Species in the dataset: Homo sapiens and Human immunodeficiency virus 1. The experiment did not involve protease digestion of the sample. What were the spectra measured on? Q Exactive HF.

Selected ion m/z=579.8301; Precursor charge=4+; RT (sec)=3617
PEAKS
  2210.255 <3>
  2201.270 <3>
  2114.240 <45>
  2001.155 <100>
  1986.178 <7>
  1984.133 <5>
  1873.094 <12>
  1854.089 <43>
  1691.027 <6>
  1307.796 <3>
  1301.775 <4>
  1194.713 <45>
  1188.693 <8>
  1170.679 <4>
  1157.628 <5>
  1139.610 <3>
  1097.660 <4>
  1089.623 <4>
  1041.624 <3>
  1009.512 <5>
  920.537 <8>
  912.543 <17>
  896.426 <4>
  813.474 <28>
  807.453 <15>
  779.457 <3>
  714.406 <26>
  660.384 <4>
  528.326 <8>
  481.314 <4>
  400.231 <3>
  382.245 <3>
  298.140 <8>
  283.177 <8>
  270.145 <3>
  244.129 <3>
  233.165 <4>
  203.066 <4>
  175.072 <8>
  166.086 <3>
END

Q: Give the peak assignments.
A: [(175.072, "a2"), (203.066, "b2"), (244.129, "y2"), (283.177, "PGK internal"), (298.140, "b3-H2O"), (382.245, "PGKV internal"), (400.231, "y3"), (481.314, "PGKVV internal"), (528.326, "y4"), (714.406, "y5"), (813.474, "y6"), (896.426, "b7"), (912.543, "y7"), (1009.512, "b8"), (1097.660, "y9"), (1194.713, "y10"), (1307.796, "y11"), (1691.027, "y14"), (1854.089, "y15"), (1984.133, "y16-NH3"), (2001.155, "y16"), (2114.240, "y17"), (2201.270, "y18")]

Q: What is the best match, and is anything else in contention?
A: DSLFYNRLLPGKVVWKRPQ 99%

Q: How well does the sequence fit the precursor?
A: We calculate m/z 579.8298, so the error is +0.4 ppm.